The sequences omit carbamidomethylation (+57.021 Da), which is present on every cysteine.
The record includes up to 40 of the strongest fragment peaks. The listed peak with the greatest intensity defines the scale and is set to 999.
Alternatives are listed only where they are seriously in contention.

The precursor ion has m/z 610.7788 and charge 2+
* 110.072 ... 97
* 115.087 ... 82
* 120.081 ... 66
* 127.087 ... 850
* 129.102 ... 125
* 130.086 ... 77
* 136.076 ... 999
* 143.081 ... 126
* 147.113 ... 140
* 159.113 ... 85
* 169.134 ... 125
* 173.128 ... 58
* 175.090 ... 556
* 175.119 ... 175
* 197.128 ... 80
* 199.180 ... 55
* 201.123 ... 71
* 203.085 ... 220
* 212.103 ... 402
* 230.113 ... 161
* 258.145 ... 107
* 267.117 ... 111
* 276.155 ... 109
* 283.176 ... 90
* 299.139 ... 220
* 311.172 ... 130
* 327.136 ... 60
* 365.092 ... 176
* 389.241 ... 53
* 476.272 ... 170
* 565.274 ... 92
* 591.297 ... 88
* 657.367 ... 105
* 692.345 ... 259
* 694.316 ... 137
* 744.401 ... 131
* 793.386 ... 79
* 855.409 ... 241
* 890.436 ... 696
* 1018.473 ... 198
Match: AMYYTDSLEK
Certainty: 99%
Calculated monoisotopic mass: 1219.5431 Da
Explained intensity: 48%
Measured neutral mass: 1219.543 Da
Residues whose order the peaks leave open: A1-M2
Assigned peaks:
147.113: y1
276.155: y2
389.241: y3
476.272: y4
591.297: y5
692.345: y6
855.409: y7
1018.473: y8
203.085: b2
129.102: y1-18
130.086: y1-17
258.145: y2-18
175.090: a2
173.128: int. SL-28
201.123: int. SL
299.139: int. YY-28
327.136: int. YY
136.076: Y immonium

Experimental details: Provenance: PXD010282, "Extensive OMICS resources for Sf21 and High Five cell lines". Species in the dataset: Spodoptera frugiperda and Trichoplusia ni. Experimental condition: strain: Sf21; material: cells; extract: tryptic peptides, high pH reversed-phase prefractionated; method: MaxQuant Andromeda peak list, HCD FTMS. Cleaved with trypsin. These are deconvoluted peaks, so an ion of higher charge, the precursor included, can appear at its 1+ m/z.